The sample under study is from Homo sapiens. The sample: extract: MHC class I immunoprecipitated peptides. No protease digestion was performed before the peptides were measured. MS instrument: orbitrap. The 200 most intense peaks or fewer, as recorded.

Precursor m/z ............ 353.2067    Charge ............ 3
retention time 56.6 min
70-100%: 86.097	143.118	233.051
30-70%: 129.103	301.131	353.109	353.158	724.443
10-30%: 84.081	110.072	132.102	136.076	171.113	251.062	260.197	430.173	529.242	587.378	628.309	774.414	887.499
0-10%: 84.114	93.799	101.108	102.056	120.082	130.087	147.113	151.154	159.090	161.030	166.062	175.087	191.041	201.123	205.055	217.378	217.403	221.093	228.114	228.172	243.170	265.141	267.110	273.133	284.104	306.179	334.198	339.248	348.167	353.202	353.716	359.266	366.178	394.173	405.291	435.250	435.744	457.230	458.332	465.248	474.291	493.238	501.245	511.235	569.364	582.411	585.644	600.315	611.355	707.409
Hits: {"GLYHEVVKL": 0.99}
Molecular formula: C50H80N12O13; Monoisotopic mass: 1056.5968 Da; Explained intensity: 59%; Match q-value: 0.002; Protein: Histone-lysine N-methyltransferase SMYD1 (SMYD1, Q8NB12); Taxon: Homo sapiens; Order taken from the database: none
Assignments:
- immonium K-NH3, 84.08
- immonium L/I, 86.10
- immonium K, 101.11
- immonium E, 102.06
- immonium H, 110.07
- y1, 132.10
- immonium Y, 136.08
- a2, 143.12
- b2, 171.11
- internal-VK, 228.17
- y2-NH3, 243.17
- y2, 260.20
- internal-HE, 267.11
- internal-YH-CO, 273.13
- internal-YH, 301.13
- a3, 306.18
- y8 3+, 334.20
- internal-HEV-H2O, 348.17
- y3, 359.27
- internal-HEV, 366.18
- internal-YHE, 430.17
- y7-H2O 2+, 435.25
- y7-NH3 2+, 435.74
- y4, 458.33
- internal-HEVV, 465.25
- internal-YHEV, 529.24
- y5-H2O, 569.36
- y5, 587.38
- y6-NH3, 707.41
- y6, 724.44
- y7, 887.50